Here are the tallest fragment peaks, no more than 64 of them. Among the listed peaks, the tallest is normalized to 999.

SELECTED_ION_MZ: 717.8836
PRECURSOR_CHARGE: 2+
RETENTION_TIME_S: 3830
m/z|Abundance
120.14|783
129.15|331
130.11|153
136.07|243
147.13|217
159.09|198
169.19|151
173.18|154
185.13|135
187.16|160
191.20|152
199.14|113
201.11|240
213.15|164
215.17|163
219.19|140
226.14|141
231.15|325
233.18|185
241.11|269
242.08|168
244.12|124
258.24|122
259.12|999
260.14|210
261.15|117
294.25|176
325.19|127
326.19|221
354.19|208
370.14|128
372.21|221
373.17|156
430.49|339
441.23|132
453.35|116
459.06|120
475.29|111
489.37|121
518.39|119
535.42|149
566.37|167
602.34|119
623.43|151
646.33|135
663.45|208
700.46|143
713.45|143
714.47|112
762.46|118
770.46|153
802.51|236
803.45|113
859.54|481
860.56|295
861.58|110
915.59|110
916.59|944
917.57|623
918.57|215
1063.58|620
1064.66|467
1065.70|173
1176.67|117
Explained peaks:
y1 +K: 147.13
y2 +F: 294.25
y4 +QI: 535.42
y5 +Q: 663.45
y6 +V: 762.46
y7 +P: 859.54
y7²⁺: 430.49
y8 +G: 916.59
y8²⁺: 459.06
y9 +F: 1063.58
y10 +I: 1176.67
b2 +EE: 259.12
b3 +I: 372.21
y1-H2O: 129.15
b2-H2O: 241.11
b3-H2O: 354.19
a2: 231.15
F immonium: 120.14
y7+i: 860.56
y8+i: 917.57
y9+i: 1064.66
Possible identities:
1. EEIFGPVQQIFK | 0.99
Modifications: none | Theoretical neutral mass: 1433.7555 Da | Precursor error: -2.0 ppm | Bond coverage: 9 of 11 | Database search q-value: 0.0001 | From protein: Aldehyde dehydrogenase domain-containing protein (A0A913WTF7) | Taxon: Exaiptasia diaphana | Order taken from the database: Q9-I10

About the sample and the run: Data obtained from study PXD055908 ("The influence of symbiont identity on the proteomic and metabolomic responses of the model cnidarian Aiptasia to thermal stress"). The sample comes from Exaiptasia diaphana. Sample details: material: host tissue fraction (symbionts removed). Proteins were subjected to digestion with trypsin. Which instrument and fragmentation? Orbitrap Fusion Lumos and HCD. MS2 resolution: low (0.5 m/z tolerance).